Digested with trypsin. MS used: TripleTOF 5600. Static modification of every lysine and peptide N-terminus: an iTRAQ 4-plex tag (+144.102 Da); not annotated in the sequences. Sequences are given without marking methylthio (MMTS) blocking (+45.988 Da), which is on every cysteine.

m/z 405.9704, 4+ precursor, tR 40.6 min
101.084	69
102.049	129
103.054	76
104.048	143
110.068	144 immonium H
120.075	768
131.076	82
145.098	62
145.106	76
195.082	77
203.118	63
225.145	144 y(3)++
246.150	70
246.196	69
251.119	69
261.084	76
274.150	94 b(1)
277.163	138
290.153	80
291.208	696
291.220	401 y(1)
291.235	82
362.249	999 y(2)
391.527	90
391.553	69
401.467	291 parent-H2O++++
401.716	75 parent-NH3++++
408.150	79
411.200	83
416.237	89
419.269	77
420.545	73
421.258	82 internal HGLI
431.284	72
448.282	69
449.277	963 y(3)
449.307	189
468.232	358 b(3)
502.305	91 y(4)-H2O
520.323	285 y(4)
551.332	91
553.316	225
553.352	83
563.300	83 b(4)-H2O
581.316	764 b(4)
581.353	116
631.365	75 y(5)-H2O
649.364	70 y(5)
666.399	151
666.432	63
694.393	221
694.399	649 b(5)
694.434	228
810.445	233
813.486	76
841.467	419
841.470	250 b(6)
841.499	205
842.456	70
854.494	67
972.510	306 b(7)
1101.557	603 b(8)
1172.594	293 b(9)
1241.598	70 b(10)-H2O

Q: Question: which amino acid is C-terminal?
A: K = lysine.

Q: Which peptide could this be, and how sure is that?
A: EHGLIFMEASAK [99%]

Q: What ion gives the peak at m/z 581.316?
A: That peak, m/z 581.316, is b(4): the first 4 residues (EHGL), charge 1+.

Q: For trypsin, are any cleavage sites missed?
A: The peptide contains none.

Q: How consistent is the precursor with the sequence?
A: A theoretical m/z of 405.9719 puts the error at -3.7 ppm.